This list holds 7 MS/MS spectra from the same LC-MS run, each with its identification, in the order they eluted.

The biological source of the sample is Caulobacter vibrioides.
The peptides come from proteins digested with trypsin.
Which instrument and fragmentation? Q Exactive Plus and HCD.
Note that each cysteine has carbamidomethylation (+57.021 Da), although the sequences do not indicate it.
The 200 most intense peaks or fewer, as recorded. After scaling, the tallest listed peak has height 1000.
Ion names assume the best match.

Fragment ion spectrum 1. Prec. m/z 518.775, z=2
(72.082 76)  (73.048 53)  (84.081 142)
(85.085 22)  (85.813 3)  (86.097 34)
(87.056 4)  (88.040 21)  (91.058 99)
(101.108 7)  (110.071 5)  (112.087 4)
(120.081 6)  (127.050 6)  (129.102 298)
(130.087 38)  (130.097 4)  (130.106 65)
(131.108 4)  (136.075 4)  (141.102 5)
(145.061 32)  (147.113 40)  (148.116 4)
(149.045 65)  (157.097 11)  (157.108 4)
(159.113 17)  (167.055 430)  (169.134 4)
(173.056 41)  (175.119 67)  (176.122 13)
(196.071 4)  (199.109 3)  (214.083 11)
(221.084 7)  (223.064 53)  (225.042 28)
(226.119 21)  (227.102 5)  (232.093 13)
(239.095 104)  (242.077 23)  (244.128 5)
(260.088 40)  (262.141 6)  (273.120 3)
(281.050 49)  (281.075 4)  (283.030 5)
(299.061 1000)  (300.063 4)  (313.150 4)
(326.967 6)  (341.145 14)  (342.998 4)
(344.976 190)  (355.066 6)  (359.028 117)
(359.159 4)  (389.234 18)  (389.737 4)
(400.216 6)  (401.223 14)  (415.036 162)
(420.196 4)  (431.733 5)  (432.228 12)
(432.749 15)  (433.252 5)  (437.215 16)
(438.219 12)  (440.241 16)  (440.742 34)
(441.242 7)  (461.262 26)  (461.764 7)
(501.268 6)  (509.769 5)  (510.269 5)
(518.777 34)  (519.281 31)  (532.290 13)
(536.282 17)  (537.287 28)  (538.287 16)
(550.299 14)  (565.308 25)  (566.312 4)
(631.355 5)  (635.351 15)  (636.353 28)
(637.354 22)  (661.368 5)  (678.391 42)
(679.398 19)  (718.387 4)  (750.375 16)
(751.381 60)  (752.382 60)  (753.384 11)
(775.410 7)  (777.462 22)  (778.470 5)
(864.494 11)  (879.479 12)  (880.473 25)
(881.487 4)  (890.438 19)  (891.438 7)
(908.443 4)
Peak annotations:
147.113 y1
262.141 y2
565.308 y4
678.391 y5
777.462 y6
389.234 y6 2+
864.494 y7
432.749 y7 2+
461.262 y8 2+
173.056 b2
260.088 b3
359.159 b4
775.410 b7
890.438 b8
129.102 y1-H2O
130.087 y1-NH3
244.128 y2-H2O
661.368 y5-NH3
242.077 b3-H2O
341.145 b4-H2O
88.040 a1
145.061 a2
232.093 a3
509.769 precursor-H2O 2+
518.777 precursor 2+
72.082 imm V
84.081 imm K-NH3
86.097 imm L/I
101.108 imm K
112.087 imm R-NH3
120.081 imm F
85.085 imm K-NH3 M+1
130.106 y1-H2O M+1
131.108 y1-H2O M+2
148.116 y1 M+1
389.737 y6 2+ M+1
433.252 y7 2+ M+1
461.764 y8 2+ M+1
510.269 precursor-H2O 2+ M+1
519.281 precursor 2+ M+1
566.312 y4 M+1
679.398 y5 M+1
778.470 y6 M+1
891.438 b8 M+1
Match: DGSVIRFDK (confidence 90%)
Monoisotopic mass: 1035.5349 Da | Backbone bonds with an ion: 7 of 8 | Measured neutral mass: 1035.535 Da
Likely also present: GVKDVVFDR, 2+, precursor 517.79. Ions: b2 157.097, y1 175.119, b4 400.216, y3 437.215, y4 536.282, y5 635.351, y6 750.375

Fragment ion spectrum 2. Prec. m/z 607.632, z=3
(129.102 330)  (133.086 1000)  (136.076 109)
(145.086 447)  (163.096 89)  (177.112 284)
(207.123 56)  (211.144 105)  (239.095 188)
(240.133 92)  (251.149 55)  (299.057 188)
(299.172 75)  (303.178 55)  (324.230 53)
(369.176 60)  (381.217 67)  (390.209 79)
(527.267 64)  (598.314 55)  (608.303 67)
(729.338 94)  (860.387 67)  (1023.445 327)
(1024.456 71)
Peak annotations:
303.178 y3
390.209 y4
527.267 y5
598.314 y6
729.338 y7
860.387 y8
1023.445 y9
240.133 b2-H2O
369.176 b3-H2O
299.172 internal-INA
136.076 imm Y
1024.456 y9 M+1
Match: EKEINAIYMMAHSGAR (confidence 90%)
Monoisotopic mass: 1819.8709 Da | Backbone bonds with an ion: 7 of 15 | Measured neutral mass: 1819.874 Da

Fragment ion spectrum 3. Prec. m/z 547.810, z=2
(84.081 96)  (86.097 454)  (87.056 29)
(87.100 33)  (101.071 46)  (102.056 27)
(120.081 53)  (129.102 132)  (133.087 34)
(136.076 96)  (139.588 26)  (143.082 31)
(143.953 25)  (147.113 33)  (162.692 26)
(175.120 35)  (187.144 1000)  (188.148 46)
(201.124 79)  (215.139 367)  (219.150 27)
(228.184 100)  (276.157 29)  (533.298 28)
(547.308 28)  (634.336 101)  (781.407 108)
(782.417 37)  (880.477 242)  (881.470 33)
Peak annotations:
147.113 y1
276.157 y2
533.298 y5
634.336 y6
781.407 y7
880.477 y8
215.139 b2
129.102 y1-H2O
187.144 a2
201.124 internal-SL
84.081 imm K-NH3
86.097 imm L/I
102.056 imm E
120.081 imm F
87.100 imm L/I M+1
188.148 a2 M+1
782.417 y7 M+1
Match: TIVFTGSLEK (confidence 99%)
Monoisotopic mass: 1093.6019 Da | Backbone bonds with an ion: 6 of 9 | Measured neutral mass: 1093.605 Da

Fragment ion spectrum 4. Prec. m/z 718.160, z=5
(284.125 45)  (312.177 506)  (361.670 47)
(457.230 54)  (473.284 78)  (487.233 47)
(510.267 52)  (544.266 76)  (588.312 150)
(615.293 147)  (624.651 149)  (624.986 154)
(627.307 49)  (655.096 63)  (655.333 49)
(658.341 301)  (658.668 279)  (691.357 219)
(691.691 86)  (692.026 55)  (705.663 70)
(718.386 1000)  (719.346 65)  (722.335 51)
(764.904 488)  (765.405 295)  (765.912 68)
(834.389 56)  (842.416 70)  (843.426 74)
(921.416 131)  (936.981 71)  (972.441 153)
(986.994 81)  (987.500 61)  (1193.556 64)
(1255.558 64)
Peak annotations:
312.177 y2
722.335 y6
361.670 y6 2+
764.904 y15 2+
510.267 y15 3+
624.651 y19 3+
986.994 y20 2+
658.341 y20 3+
691.357 y21 3+
615.293 b6
972.441 b9
1255.558 b12
284.125 internal-PEG
457.230 internal-VVEE
624.986 y19 3+ M+1
691.691 y21 3+ M+1
692.026 y21 3+ M+2
765.405 y15 2+ M+1
765.912 y15 2+ M+2
987.500 y20 2+ M+1
Match: ACGVQVVEEPEGFIVTGTGQPPKGGATVVTHGDHR (confidence 90%)
Monoisotopic mass: 3585.7634 Da | Backbone bonds with an ion: 9 of 34 | Measured neutral mass: 3585.764 Da

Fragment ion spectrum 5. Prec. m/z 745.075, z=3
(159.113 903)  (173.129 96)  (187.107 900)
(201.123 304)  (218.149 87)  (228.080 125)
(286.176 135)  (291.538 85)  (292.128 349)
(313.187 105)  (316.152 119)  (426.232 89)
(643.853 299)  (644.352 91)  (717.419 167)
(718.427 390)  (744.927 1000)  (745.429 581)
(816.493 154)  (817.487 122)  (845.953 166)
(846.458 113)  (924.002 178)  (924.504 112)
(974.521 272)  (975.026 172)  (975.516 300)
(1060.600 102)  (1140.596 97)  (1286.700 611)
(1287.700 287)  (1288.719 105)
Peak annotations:
218.149 y2
974.521 y9
1286.700 y12
643.853 y12 2+
845.953 y16 2+
924.002 y18 2+
187.107 b2
286.176 b3
201.123 y2-NH3
426.232 b5-H2O
159.113 a2
292.128 internal-GAY
313.187 internal-PSK
644.352 y12 2+ M+1
846.458 y16 2+ M+1
924.504 y18 2+ M+1
975.516 y9 M+1
1287.700 y12 M+1
Match: SVVTGVGAYLPSKVVTNDDLAK (confidence 90%)
Monoisotopic mass: 2232.2002 Da | Backbone bonds with an ion: 7 of 21 | Measured neutral mass: 2232.203 Da

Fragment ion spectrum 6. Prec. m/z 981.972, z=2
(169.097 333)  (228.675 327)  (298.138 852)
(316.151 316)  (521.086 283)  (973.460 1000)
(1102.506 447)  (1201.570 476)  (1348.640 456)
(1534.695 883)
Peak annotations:
973.460 y9
1102.506 y10
1201.570 y11
1348.640 y12
1534.695 y14
316.151 b3
169.097 b2-H2O
298.138 b3-H2O
Match: VSEIGEFVEGEGVSAYYK (confidence 90%)
Monoisotopic mass: 1961.9258 Da | Backbone bonds with an ion: 6 of 17 | Measured neutral mass: 1961.929 Da

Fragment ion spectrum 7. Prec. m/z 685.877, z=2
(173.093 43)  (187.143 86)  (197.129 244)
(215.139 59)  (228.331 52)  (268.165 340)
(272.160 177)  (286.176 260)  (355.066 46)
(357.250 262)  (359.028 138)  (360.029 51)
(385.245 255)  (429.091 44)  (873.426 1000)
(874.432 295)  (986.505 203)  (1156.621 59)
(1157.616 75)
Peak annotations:
873.426 y7
986.505 y8
1156.621 y10
215.139 b2
286.176 b3
385.245 b4
197.129 b2-H2O
268.165 b3-H2O
187.143 a2
357.250 a4
173.093 internal-TA
272.160 internal-TAV
874.432 y7 M+1
1157.616 y10 M+1
Match: ITAVIPYFGYAR (confidence 90%)
Monoisotopic mass: 1369.7394 Da | Backbone bonds with an ion: 4 of 11 | Measured neutral mass: 1369.739 Da